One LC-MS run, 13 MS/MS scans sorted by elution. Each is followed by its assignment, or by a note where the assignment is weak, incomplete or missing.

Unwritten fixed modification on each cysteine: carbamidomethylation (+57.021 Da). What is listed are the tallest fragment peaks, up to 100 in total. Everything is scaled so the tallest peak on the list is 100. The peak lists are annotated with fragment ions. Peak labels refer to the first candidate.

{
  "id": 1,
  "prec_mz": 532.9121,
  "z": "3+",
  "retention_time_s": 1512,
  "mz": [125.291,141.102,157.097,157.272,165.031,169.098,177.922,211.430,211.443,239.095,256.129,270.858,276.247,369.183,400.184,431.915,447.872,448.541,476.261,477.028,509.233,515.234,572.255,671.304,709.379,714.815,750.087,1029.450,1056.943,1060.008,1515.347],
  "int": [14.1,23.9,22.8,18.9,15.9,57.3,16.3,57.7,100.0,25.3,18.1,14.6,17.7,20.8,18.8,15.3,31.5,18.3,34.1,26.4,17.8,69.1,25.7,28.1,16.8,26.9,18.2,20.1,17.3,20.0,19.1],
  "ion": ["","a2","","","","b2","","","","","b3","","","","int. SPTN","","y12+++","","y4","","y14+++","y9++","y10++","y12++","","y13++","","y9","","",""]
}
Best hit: APSPTNPGM[Oxidation]DHPFGR, 90%

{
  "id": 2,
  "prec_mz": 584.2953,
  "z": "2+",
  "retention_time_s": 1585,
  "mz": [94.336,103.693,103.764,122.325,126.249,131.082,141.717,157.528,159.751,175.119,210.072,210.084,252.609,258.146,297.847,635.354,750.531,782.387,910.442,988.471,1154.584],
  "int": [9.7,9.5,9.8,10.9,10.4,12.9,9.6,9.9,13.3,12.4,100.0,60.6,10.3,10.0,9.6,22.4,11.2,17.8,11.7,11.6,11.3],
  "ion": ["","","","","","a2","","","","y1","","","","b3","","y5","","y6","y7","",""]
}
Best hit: SAVQM[Oxidation]PVTYR, 90%

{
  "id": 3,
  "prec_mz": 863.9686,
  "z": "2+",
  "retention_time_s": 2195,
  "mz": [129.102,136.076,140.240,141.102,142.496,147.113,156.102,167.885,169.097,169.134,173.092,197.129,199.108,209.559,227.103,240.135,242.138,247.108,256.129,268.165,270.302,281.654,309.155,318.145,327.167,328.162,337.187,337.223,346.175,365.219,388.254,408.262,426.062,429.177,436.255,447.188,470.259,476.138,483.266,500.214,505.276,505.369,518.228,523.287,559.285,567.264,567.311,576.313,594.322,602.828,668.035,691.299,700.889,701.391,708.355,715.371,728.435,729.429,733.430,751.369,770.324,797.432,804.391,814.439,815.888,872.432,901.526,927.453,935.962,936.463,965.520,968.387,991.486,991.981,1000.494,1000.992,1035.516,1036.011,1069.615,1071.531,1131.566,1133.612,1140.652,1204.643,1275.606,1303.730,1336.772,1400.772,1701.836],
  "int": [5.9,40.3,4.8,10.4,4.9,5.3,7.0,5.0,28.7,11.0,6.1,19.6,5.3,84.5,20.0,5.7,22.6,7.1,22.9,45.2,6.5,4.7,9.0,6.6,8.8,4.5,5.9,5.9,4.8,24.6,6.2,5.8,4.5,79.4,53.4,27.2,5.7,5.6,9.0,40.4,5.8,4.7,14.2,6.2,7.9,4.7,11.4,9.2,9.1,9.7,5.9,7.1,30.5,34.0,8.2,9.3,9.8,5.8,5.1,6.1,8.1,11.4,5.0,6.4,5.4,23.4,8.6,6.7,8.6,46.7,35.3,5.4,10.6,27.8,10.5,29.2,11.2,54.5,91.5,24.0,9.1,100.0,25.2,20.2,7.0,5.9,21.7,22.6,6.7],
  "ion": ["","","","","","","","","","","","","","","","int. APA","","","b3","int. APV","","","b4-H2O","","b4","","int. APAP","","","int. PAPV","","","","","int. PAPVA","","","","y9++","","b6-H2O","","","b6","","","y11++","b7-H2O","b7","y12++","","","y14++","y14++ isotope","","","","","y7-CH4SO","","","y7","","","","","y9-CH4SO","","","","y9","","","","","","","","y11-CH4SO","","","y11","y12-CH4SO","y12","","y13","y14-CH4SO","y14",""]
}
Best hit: SAPAPVAPAPAPAPM[Oxidation]PIR, 90%

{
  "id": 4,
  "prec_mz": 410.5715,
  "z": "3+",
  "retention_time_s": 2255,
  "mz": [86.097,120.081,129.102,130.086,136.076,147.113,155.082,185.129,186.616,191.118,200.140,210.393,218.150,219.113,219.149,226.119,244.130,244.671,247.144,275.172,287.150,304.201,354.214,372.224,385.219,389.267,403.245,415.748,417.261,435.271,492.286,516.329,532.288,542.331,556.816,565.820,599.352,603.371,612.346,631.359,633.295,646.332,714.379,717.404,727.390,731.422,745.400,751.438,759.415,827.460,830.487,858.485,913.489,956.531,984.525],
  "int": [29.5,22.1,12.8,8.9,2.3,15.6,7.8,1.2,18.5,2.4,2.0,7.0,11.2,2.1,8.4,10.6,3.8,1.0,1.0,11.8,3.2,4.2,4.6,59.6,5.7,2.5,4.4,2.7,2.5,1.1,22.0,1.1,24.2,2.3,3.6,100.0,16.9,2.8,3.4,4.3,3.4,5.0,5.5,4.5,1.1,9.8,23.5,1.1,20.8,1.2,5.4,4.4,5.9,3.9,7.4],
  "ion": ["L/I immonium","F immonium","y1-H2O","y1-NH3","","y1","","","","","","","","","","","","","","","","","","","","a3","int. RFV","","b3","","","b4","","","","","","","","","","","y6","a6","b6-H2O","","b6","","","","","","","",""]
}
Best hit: LRFVNDQLPK, 80%; alternatively LRFVNDLQPK, 5%
The order of two neighbouring residues is in doubt.

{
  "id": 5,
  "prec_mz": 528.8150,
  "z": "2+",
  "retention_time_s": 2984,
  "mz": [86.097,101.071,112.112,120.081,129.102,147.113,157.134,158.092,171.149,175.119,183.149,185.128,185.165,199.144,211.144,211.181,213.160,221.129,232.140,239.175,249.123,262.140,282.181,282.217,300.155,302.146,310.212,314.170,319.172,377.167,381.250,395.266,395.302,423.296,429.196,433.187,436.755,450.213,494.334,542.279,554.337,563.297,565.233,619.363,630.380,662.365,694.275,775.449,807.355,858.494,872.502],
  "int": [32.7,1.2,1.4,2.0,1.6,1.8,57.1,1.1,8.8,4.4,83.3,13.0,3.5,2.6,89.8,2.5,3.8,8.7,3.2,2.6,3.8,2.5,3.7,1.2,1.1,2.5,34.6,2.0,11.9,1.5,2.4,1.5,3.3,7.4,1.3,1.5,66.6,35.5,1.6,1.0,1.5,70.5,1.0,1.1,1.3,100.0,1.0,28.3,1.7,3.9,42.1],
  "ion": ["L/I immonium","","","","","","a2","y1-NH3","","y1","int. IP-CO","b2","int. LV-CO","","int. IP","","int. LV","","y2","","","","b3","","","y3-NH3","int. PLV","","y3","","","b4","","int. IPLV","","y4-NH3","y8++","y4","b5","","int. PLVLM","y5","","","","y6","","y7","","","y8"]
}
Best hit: AIPLVLMSGR, 99%

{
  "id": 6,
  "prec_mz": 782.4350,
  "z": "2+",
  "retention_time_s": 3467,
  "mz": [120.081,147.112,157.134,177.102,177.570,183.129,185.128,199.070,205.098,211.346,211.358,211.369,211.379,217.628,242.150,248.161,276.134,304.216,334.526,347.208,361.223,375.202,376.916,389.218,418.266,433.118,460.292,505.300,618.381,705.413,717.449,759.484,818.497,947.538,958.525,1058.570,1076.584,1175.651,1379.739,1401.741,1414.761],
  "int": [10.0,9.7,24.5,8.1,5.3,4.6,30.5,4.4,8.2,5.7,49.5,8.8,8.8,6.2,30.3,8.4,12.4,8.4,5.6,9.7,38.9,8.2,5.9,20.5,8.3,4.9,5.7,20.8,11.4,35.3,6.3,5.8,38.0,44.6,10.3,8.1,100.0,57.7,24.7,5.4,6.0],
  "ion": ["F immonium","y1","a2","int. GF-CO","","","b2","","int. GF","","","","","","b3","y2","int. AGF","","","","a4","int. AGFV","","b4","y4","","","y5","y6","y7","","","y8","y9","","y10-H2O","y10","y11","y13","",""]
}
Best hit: LAGFVEELSLSGITK, 99%

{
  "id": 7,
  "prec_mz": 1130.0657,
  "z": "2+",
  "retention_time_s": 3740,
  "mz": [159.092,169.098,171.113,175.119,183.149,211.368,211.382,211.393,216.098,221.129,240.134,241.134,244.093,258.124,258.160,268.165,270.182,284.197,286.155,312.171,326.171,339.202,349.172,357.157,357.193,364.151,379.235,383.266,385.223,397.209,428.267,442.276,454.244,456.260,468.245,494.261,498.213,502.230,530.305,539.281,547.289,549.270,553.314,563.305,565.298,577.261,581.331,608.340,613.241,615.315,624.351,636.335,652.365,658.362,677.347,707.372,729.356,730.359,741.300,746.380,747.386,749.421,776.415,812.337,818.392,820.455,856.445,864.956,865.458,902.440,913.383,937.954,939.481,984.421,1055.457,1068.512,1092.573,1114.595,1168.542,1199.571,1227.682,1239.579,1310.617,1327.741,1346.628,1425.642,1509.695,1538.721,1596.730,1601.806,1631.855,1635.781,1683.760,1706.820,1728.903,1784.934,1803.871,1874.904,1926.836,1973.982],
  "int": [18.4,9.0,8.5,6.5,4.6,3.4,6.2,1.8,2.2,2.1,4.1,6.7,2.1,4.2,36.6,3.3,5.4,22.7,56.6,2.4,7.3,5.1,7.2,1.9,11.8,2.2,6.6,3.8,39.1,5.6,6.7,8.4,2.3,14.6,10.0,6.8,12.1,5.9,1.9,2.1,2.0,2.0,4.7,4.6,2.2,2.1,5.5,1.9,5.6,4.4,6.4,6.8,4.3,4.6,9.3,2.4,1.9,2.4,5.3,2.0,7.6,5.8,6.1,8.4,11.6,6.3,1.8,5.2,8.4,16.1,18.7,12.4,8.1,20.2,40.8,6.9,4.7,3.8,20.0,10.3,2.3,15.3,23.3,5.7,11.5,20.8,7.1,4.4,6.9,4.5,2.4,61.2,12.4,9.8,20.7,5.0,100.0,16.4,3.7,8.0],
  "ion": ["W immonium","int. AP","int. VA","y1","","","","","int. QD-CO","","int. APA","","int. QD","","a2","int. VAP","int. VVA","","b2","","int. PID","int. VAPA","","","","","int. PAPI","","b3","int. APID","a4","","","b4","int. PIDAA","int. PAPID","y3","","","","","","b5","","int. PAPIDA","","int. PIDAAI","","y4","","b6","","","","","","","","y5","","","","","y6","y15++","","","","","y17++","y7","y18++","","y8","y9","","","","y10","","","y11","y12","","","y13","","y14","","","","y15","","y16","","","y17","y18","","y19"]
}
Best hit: WVVAPAPIDAAIAATAQDYCR, 99%

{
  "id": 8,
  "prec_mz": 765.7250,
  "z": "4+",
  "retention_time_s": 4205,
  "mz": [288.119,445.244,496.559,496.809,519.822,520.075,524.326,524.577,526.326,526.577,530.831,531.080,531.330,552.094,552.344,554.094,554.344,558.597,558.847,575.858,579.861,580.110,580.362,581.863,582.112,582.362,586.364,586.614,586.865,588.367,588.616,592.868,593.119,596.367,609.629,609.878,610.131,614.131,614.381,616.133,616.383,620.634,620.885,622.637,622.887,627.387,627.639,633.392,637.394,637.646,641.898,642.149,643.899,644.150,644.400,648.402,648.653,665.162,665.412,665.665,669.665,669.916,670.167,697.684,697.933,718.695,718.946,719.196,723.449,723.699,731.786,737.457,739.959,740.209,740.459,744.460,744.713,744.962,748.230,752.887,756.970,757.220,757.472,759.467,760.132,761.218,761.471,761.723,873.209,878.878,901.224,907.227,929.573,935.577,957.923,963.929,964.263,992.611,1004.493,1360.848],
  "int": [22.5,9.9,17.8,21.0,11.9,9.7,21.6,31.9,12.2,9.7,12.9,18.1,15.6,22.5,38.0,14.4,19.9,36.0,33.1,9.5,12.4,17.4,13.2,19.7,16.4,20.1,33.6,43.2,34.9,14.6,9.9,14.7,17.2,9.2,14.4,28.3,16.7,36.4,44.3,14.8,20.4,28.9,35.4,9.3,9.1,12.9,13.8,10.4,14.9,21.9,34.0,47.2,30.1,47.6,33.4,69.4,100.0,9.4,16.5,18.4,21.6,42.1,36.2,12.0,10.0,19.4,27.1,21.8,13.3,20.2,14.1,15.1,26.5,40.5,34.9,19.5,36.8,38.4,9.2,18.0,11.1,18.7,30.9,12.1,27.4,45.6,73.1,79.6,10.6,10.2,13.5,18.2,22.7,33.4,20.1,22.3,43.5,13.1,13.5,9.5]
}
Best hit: none found

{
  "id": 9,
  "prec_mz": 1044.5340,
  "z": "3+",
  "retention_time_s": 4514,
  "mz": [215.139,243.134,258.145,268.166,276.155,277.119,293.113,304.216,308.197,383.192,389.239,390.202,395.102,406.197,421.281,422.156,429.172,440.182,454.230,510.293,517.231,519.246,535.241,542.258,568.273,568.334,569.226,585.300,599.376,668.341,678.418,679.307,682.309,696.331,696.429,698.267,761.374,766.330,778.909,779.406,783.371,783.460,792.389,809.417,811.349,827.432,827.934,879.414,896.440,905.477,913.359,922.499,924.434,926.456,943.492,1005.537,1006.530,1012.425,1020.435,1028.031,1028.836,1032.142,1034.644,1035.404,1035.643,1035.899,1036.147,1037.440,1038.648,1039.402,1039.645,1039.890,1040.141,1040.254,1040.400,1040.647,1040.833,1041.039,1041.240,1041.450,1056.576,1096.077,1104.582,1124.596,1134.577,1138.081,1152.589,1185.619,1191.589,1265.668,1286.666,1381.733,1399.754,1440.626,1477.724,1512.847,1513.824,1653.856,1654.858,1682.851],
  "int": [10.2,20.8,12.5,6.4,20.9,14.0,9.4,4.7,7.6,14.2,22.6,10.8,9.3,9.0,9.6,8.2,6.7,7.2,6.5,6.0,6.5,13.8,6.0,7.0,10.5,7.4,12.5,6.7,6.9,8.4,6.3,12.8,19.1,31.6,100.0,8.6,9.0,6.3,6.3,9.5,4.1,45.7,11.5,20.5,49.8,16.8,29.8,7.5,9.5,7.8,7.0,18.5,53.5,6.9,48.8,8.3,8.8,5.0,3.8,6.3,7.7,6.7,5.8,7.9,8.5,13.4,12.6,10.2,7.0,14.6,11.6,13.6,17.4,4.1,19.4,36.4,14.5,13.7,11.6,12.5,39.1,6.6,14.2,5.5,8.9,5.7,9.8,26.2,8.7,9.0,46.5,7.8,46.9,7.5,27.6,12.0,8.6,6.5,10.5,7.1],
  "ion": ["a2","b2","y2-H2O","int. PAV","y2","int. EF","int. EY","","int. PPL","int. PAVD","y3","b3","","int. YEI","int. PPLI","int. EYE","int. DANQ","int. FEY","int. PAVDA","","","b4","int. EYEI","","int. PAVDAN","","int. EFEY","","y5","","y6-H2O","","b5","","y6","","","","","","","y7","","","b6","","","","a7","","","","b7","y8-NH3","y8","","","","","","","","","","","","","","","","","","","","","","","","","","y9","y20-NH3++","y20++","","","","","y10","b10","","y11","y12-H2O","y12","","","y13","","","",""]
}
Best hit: LEFEYEIPAVDANQILTELCSPPLIEK, 99%

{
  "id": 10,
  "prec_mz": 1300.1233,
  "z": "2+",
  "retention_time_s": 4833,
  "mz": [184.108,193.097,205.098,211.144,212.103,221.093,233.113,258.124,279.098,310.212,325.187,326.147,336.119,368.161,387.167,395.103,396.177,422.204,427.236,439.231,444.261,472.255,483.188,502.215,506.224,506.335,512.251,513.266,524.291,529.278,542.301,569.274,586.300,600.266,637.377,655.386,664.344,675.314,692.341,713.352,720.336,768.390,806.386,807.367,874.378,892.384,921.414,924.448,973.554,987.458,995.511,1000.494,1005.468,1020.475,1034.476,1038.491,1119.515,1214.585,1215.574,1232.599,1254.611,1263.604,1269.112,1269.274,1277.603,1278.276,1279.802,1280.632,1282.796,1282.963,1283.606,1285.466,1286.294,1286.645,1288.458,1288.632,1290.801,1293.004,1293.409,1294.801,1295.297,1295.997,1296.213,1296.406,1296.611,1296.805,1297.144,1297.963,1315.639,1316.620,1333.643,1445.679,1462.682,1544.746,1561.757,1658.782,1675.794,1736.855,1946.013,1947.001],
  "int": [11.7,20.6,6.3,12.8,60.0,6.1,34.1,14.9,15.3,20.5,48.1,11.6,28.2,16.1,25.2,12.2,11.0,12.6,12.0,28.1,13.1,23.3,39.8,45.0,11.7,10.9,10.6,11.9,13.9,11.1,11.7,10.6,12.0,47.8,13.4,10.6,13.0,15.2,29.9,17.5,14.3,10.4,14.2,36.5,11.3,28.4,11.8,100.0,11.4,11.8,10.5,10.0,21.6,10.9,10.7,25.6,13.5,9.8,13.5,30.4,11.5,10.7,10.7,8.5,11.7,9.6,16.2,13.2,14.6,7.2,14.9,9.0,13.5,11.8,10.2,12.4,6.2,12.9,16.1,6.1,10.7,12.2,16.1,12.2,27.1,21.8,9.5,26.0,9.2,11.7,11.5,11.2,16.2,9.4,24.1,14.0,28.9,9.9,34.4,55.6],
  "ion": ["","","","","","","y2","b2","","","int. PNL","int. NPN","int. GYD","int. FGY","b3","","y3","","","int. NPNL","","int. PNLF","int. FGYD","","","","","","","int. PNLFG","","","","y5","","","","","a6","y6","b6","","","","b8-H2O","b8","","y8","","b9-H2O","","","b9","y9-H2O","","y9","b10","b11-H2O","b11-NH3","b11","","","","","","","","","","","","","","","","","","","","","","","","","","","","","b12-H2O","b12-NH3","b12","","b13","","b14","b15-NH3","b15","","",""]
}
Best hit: WAEYGLGDINLTEVNPNLFGYDV, 99%

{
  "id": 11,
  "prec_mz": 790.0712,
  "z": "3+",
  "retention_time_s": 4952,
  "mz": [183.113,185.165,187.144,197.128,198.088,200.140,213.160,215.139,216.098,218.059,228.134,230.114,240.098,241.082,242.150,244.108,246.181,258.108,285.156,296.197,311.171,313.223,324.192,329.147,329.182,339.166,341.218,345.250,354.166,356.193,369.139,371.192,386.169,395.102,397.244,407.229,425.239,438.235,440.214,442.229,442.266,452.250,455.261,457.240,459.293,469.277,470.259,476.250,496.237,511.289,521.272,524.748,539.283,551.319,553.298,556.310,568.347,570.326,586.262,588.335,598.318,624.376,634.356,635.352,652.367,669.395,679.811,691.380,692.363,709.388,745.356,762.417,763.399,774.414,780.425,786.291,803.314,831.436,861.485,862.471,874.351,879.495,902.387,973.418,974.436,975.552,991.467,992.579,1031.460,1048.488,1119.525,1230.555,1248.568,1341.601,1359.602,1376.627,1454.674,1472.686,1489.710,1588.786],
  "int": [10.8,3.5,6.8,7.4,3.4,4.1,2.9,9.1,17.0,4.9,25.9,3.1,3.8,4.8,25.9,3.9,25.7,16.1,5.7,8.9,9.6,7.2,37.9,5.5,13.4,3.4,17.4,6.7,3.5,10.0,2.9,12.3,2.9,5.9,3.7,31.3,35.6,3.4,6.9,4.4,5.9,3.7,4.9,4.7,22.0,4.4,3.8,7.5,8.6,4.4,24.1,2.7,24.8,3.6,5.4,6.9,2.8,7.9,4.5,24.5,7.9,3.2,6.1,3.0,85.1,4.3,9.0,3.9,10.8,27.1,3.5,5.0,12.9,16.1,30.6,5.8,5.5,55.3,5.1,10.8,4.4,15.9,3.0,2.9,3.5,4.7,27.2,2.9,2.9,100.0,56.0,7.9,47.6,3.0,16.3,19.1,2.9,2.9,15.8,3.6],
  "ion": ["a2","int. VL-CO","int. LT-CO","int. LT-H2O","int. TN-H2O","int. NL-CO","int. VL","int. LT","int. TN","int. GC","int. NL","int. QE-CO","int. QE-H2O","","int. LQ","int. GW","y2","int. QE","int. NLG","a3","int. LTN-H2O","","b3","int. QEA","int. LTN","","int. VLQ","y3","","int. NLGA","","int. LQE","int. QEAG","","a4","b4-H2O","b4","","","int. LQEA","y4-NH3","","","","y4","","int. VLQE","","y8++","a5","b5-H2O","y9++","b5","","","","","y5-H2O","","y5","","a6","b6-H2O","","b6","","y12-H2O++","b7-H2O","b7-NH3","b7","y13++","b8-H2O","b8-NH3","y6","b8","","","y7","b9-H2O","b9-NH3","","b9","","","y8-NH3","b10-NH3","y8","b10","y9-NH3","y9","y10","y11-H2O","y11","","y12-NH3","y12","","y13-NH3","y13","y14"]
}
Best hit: [Gln->pyro-Glu]-QVLTNLGAVLQEAGCGWENVVK, 99%

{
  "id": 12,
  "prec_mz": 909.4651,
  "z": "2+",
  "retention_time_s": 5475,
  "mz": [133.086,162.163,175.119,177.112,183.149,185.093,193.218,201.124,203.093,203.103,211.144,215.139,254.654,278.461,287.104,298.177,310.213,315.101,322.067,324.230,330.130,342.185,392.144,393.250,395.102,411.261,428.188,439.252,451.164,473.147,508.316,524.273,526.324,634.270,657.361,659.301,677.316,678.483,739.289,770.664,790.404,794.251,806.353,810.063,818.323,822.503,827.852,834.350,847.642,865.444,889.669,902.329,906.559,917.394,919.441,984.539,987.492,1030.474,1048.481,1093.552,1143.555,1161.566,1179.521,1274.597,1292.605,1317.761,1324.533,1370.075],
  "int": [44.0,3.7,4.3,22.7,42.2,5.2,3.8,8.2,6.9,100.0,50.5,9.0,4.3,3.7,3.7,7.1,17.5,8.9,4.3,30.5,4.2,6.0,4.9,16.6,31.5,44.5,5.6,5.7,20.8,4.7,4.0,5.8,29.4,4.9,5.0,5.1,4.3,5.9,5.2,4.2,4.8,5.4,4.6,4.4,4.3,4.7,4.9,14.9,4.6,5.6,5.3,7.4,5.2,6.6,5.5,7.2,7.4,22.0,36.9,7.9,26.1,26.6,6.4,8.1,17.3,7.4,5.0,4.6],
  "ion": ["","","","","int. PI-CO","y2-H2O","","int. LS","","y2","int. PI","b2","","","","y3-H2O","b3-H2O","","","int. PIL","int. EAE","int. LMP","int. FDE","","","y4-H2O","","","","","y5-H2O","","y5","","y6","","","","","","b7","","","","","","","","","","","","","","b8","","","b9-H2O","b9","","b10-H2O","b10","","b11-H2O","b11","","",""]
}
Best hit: LTIFDEAEELMPILSP, 90%

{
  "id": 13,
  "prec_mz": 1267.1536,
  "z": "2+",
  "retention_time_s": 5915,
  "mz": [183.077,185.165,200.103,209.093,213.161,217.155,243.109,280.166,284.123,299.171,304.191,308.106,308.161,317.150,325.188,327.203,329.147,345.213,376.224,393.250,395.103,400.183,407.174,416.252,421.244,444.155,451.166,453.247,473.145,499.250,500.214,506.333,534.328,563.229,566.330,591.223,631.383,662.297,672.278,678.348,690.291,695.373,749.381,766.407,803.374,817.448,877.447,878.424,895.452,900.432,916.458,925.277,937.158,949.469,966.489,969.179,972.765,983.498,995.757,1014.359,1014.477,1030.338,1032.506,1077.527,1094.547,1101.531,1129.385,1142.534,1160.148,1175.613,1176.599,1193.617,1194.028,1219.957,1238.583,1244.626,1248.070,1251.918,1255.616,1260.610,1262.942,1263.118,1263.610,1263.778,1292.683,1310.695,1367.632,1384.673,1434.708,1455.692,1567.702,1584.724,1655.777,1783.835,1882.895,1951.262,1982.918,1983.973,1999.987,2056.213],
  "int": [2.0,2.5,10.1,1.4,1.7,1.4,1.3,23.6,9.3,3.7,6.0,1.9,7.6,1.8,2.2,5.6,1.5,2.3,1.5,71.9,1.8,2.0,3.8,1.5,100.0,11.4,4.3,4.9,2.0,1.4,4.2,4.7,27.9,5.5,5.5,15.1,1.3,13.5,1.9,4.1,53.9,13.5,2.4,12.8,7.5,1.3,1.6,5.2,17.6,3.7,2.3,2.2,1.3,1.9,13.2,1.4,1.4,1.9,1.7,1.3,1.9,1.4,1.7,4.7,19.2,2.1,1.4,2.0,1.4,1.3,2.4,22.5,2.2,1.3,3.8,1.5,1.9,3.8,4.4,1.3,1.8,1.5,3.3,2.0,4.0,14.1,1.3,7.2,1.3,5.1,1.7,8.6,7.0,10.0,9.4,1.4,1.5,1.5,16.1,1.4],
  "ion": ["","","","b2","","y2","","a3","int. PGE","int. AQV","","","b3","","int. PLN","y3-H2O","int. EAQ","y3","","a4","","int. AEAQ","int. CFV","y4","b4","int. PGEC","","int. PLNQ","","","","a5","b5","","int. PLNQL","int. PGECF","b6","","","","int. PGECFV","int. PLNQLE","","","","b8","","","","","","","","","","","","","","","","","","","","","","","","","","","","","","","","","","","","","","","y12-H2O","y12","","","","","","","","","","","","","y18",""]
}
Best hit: [Gln->pyro-Glu]-QPVLLPGECFVPLNQLEAEAQVV, 90%

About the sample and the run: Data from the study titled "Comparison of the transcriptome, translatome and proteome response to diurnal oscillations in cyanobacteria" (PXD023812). Sample organism: Synechocystis sp. PCC 6803 substr. GT-I. The study asks why oscillating transcription under day-night cycles does not translate into oscillating protein levels in cyanobacteria. Synechocystis sp. PCC 6803 was grown in a turbidostat photobioreactor under an artificial sinusoidal day-night light regime and sampled at five diurnal time points in duplicate. The runs are the shotgun proteomics layer of a transcriptome, translatome and proteome comparison. The digest was prepared with trypsin. Instrument: Q Exactive HF (fragmentation by HCD).